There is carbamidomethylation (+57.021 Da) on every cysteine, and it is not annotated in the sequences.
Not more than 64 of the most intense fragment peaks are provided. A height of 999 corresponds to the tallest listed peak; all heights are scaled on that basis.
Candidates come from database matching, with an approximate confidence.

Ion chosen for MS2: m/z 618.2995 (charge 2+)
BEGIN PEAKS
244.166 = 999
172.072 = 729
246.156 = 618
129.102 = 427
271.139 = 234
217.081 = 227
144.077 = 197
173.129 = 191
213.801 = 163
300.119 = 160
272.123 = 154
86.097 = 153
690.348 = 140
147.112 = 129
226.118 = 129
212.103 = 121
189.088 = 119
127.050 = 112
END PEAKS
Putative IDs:
1. NGVDGVYTADPK (90%)
Chemical formula: C53H82N14O20 | Calculated monoisotopic mass: 1234.5830 Da | Precursor mass error: +1.2 ppm | Matched intensity: 57% | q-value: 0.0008
Annotation: 129.102 y1-H2O, 144.077 a2, 147.112 y1, 172.072 b2, 244.166 y2, 271.139 b3, 272.123 int. GVD

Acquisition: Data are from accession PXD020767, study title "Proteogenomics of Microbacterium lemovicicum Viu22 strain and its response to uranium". The sample analysed here came from Microbacterium sp. LEw-1055. Conditions of this sample: strain: Viu22. The protease here was trypsin. Data acquired on Q Exactive HF.